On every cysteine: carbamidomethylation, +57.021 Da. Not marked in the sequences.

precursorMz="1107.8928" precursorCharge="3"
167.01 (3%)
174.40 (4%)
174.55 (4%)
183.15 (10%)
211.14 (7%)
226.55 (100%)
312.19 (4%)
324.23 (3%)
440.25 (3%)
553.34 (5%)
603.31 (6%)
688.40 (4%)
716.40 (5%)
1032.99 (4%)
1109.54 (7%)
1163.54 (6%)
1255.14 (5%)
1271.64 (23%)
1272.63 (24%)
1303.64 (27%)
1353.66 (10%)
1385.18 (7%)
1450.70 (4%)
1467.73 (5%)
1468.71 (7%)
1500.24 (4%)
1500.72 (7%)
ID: LPITQYPLAYVNEVAMTDM[+15.9949]SLRPSATNPGR
Probability correct: 30%
Alternatives: LPITQYPLAYVNEVAM[+15.9949]TDMSLRPSATNPGR, 30%
Measured neutral mass: 3320.657 Da
Assignments under the best match:
| m/z | ion |
|---|---|
| 1303.64 | y24(2+) |
| 1271.64 | y24-64(2+) |
| 183.15 | a2 |
| 211.14 | b2 |
| 1500.72 | y14-18 |
| 1385.18 | y25(2+) |
| 603.31 | PITQY internal |
| 716.40 | b6 |
| 553.34 | b5 |
| 688.40 | a6 |
| 440.25 | PITQ internal |
| 324.23 | b3 |

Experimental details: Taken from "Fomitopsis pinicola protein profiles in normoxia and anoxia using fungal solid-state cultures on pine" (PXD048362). Species of origin: Fomitopsis pinicola. Enzyme: trypsin. Source instrument: Orbitrap Exploris 480.